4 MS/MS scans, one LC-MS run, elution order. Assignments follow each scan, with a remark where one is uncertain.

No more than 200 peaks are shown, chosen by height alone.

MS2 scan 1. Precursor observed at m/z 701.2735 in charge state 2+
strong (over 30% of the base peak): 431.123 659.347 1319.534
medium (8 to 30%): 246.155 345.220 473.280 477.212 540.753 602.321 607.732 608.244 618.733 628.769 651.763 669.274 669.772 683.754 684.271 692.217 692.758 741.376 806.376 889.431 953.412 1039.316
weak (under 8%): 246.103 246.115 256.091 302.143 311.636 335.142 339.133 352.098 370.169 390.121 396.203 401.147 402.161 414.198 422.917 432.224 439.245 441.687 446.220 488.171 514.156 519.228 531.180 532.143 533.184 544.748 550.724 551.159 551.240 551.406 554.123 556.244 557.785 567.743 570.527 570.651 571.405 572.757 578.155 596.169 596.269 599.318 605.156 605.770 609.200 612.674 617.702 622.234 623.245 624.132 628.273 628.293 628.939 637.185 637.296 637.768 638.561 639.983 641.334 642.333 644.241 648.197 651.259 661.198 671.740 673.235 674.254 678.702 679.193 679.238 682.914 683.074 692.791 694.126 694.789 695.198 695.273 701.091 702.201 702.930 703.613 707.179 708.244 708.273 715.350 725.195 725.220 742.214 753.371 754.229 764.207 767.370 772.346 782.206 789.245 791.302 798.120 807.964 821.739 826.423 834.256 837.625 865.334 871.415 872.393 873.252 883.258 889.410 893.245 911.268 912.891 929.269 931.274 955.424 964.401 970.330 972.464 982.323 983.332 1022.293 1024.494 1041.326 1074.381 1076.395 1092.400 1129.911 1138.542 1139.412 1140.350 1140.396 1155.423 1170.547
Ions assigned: 246.155 = y2+ +AR; 345.220 = y3+ +V; 473.280 = y4+ +Q; 602.321 = y5+ +E; 659.347 = y6+ +G; 806.376 = y7+ +M(ox); 550.724 = y9++ +M(diox)M; 608.244 = y10++ +D; 596.169 = b5+; 929.269 = b8+ +M(ox)GE; 641.334 = y6-H2O+; 578.155 = b5-H2O+; 725.195 = b6-H2O+; 782.206 = b7-H2O+; 911.268 = b8-H2O+; 1039.316 = b9-H2O+; 669.274 = p-CH4SO++; 692.758 = p-NH3++; 414.198 = internal-GEQV; 669.772 = p-CH4SO++ isotope
Putative peptide: EGDM(diox)MM(ox)GEQVAR (45%) / EGDMM(diox)M(ox)GEQVAR (45%)
The fragments leave the site open.

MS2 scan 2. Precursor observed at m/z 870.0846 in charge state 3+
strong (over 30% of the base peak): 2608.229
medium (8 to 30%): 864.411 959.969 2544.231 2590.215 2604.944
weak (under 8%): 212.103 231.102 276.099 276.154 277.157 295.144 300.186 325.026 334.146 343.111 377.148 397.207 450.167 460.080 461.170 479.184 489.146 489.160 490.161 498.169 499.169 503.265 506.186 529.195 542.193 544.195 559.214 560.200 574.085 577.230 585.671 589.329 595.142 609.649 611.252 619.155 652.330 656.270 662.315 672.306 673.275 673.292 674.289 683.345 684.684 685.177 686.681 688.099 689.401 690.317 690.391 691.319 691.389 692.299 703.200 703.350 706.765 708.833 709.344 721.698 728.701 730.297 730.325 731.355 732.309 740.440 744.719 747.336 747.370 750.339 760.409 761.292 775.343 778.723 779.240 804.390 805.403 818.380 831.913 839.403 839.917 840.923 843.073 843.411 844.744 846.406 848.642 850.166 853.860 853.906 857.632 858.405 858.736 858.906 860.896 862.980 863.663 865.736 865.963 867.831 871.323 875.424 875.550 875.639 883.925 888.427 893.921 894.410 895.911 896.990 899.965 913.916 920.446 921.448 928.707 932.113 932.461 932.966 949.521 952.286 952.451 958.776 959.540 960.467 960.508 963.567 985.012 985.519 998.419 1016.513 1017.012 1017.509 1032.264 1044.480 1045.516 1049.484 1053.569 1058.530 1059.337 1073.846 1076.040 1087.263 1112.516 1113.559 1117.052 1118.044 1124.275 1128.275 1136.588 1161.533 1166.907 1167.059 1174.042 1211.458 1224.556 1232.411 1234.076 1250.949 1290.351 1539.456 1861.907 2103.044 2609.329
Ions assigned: 839.403 = y15++; 1861.907 = y17+ +PS; 959.969 = y18++ +G; 1016.513 = y19++ +L; 2103.044 = y20+ +A; 1167.059 = y22++ +TE; 276.099 = b2+ +QM(ox); 377.148 = b3+ +T; 506.186 = b4+ +E; 577.230 = b5+ +A; 690.317 = b6+ +L; 747.336 = b7+ +G; 708.833 = b13++; 875.424 = b16++ +M(diox)AV; 212.103 = b2-CH4SO+; 489.160 = b4-NH3+; 559.214 = b5-H2O+; 560.200 = b5-NH3+; 672.306 = b6-H2O+; 673.292 = b6-NH3+; 730.297 = b7-NH3+; 662.315 = a6+; 864.411 = p-NH3+++; 2608.229 = p+; 960.467 = y18++ isotope; 1017.012 = y19++ isotope; 1017.509 = y19++ 2nd isotope
Putative peptide: QM(ox)TEALGPSTIRDM(diox)AVAGPEMQVK (20%) / QM(ox)TEALGPSTIRDMAVAGPEM(diox)QVK (15%) / something unlisted (65%)
The fragments leave the site open.

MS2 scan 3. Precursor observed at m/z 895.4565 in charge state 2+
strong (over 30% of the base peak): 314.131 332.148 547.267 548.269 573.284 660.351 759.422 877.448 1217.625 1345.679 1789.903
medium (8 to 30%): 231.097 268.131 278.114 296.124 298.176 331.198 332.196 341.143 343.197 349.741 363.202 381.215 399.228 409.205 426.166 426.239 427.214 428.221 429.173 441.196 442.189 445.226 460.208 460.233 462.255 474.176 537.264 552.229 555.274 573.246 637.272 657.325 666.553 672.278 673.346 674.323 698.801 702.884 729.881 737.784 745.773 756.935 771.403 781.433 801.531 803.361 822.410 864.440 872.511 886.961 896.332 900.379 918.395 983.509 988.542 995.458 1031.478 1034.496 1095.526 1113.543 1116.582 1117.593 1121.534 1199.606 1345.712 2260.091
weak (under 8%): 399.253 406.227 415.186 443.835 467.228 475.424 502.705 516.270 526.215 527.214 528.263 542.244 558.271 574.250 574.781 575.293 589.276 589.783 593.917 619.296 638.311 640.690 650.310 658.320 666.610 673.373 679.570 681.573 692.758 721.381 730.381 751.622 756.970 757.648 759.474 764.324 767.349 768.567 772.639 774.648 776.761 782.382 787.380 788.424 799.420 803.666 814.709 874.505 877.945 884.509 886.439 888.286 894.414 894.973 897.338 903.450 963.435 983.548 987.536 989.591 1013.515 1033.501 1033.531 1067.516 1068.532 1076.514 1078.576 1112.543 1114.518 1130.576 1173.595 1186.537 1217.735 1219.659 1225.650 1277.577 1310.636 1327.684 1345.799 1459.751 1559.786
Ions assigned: 331.198 = y3+ +SPK; 460.233 = y4+ +E; 547.267 = y5+ +S; 660.351 = y6+ +I; 759.422 = y7+ +V; 872.511 = y8+ +L; 987.536 = y9+ +D; 1116.582 = y10+ +E; 1217.625 = y11+ +T; 1345.679 = y12+ +Q; 673.346 = y12++; 729.881 = y13++ +I; 1559.786 = y14+ +T; 231.097 = b2+ +ET; 332.148 = b3+ +T; 445.226 = b4+ +I; 573.284 = b5+ +Q; 674.323 = b6+ +T; 803.361 = b7+ +E; 918.395 = b8+ +D; 1031.478 = b9+ +L; 1199.606 = y11-H2O+; 1327.684 = y12-H2O+; 721.381 = y13-NH3++; 771.403 = y14-H2O++; 822.410 = y15-NH3++; 314.131 = b3-H2O+; 427.214 = b4-H2O+; 555.274 = b5-H2O+; 900.379 = b8-H2O+; 1112.543 = b10-H2O+; 1113.543 = b10-NH3+; 886.439 = p-H2O++; 886.961 = p-NH3++; 1789.903 = p+; 343.197 = internal-TIQ; 548.269 = y5+ isotope; 730.381 = y13++ isotope; 1117.593 = y10+ isotope
Putative peptide: ETTIQTEDLVISESPK (75%) / something unlisted (25%)

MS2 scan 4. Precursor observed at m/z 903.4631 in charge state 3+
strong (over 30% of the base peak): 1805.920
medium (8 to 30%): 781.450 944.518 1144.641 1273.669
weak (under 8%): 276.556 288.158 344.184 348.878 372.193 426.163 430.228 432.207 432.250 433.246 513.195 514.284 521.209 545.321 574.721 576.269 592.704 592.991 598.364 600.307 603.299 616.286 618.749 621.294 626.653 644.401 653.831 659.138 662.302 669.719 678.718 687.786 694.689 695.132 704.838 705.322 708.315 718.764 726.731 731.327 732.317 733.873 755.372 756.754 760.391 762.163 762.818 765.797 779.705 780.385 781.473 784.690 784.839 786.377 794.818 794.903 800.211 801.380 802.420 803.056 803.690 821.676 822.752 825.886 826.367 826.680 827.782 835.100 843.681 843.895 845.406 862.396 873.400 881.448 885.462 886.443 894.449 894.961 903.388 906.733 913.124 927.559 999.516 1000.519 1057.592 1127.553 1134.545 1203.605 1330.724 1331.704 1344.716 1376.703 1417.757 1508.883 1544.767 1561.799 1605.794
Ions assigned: 432.250 = y4+; 545.321 = y5+ +L; 644.401 = y6+ +V; 781.450 = y7+ +H; 944.518 = y8+ +Y; 1057.592 = y9+ +L; 1144.641 = y10+ +S; 1273.669 = y11+ +E; 1330.724 = y12+ +G; 1417.757 = y13+ +S; 1605.794 = y15+ +ST; 1805.920 = y17+ +SL; 825.886 = b15++; 794.903 = y15-NH3++; 894.449 = y17-H2O++; 873.400 = b16-H2O++
Putative peptide: M(ox)ADQRQRSLSTSGESLYHVLGLDK picked at isotope +1 (85%) / something unlisted (15%)

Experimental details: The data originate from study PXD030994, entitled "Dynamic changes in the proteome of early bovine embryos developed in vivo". In terms of species, the sample is from Bos taurus. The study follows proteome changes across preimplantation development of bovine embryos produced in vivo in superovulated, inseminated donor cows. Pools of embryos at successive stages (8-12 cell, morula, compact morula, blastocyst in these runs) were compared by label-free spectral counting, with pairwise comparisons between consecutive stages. The sample: strain: Holstein (donor dams); material: pooled embryos; setting: developed in vivo; time: blastocyst. The enzyme used for digestion was trypsin. The mass spectrometer was timsTOF Pro.